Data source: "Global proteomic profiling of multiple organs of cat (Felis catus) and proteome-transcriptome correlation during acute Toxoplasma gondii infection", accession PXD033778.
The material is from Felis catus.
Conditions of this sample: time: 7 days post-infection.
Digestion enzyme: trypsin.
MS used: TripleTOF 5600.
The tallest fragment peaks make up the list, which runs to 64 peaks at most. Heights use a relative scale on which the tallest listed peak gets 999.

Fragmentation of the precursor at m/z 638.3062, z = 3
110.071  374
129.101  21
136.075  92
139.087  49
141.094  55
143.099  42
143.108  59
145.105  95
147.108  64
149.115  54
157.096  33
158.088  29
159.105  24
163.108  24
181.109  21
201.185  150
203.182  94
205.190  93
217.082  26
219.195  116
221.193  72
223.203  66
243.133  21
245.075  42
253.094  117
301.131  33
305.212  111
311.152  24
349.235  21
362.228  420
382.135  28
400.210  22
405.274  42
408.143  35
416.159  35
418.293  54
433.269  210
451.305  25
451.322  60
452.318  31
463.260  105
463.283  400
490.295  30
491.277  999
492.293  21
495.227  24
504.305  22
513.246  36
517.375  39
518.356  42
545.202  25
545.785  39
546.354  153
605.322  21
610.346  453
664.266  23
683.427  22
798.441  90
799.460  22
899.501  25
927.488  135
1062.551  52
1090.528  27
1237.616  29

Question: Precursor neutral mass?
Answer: Neutral mass: 1911.897 Da; formula: (m/z − 1.00728) × 3.

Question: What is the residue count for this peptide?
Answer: Residue count: 12.

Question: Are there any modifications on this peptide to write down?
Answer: Yes. Present: an iTRAQ 8-plex tag on the N-terminus.

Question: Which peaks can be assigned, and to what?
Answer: 433.269: b1 +(itraq8)-Q, 546.354: b2 +L, 683.427: b3 +H, 798.441: b4 +D, 927.488: b5 +E, 1090.528: b6 +Y, 545.785: b6++, 1237.616: b7 +F, 243.133: y2-H2O, 495.227: y4-H2O, 405.274: a1, 518.356: a2, 1062.551: a6, 382.135: int(HDE), 408.143: int(DEY), 416.159: int(YHD), 545.202: int(HDEY), 110.071: immonium H, 136.075: immonium Y, 305.212: cleaved tag

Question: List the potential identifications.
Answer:
- (itraq8)-QLHDEYFYHDEL (98%)

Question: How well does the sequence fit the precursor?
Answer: Referenced to the computed m/z of 638.3055, the error is +1.1 ppm.

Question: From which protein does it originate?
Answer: EF-hand domain-containing protein (RCN2, A0ABI7YAS5), residues 306 to 317.